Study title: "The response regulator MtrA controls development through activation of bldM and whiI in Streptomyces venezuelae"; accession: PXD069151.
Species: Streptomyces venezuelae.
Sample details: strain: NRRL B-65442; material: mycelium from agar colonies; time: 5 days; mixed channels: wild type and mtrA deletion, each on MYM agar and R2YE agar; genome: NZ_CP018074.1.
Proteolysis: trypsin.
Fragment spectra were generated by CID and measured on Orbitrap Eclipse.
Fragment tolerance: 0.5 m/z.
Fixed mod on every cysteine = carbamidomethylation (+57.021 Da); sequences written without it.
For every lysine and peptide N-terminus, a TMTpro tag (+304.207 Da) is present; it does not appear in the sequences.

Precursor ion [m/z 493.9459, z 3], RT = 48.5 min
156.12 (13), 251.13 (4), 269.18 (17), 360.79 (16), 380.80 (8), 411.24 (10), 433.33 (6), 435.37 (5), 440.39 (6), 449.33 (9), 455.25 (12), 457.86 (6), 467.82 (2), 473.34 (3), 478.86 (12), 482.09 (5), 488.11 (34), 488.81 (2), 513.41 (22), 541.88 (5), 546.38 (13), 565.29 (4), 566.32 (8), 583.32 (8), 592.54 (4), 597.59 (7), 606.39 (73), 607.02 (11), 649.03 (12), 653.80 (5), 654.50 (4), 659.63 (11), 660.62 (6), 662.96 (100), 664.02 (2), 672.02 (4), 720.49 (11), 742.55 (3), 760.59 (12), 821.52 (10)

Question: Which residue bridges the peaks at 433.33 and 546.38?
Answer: Peak-to-peak difference 113.05; matches leucine or isoleucine (L/I), residue mass 113.08.

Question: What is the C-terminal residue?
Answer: It is histidine (H).

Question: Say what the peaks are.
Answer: y(1) +H 156.12, y(2) +L 269.18, y(4) +GE 455.25, y(5) +Q 583.32, y(6) +H 720.49, y(6) 2+ 360.79, y(7) +T 821.52, y(7) 2+ 411.24, y(8) 2+ +L 467.82, b(1) +Q 433.33, b(2) +L 546.38, b(4) +LT 760.59, b(5) 2+ +H 449.33, b(6) 2+ +Q 513.41, b(7) 2+ +G 541.88, b(8) 2+ +E 606.39, b(9) 2+ +L 662.96, y(2)-H2O 251.13, y(5)-H2O 565.29, y(5)-NH3 566.32, b(4)-H2O 742.55, b(5)-H2O 2+ 440.39, parent-H2O 3+ 488.11

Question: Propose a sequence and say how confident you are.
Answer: QLLTHQGELH (confidence 99%)